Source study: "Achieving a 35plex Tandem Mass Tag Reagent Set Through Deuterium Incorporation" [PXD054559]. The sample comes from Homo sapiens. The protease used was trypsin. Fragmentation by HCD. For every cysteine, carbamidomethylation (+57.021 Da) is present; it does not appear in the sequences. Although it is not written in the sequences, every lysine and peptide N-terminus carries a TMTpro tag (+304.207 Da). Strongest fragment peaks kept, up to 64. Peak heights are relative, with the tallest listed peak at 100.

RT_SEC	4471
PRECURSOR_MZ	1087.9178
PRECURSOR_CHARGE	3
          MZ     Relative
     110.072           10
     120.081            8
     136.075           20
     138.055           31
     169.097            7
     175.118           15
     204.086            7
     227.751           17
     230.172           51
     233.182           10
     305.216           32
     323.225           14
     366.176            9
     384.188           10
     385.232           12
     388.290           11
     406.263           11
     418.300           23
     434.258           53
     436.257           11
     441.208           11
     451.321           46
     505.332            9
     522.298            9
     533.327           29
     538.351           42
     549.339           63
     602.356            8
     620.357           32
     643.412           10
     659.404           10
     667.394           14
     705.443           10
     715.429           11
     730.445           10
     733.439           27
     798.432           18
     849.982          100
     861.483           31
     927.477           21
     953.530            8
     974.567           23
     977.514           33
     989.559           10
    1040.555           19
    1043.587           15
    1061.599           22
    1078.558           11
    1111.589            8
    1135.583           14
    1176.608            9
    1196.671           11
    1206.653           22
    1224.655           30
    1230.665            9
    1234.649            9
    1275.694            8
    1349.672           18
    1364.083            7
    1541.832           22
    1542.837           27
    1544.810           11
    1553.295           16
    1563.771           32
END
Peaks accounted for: 305.216 -> whole tag | 406.263 -> a1 | 434.258 -> b1 | 451.321 -> y1 | 505.332 -> a2 | 533.327 -> b2 | 538.351 -> y2 | 620.357 -> b3 | 659.404 -> internal PEK | 667.394 -> y3 | 705.443 -> a4 | 715.429 -> b4-H2O | 733.439 -> b4 | 798.432 -> y4 | 849.982 -> y9 2+ | 927.477 -> y5 | 977.514 -> b6 | 1040.555 -> y6 | 1078.558 -> b7 | 1111.589 -> b15 2+ | 1135.583 -> b8 | 1206.653 -> a9 | 1234.649 -> b9 | 1349.672 -> b10 | 1563.771 -> b12
Suggested sequence: EVSIEDTGVDVDPEKLEMESK
Certainty: 0.99
Mods: only the fixed ones | Theoretical neutral mass: 3260.7155 Da | Protein: Cytoskeleton-associated protein 2 (CKAP2, Q8WWK9) | Position in protein: 532-552 | Order taken from the database: E5-D6, V11-D12, P13-K15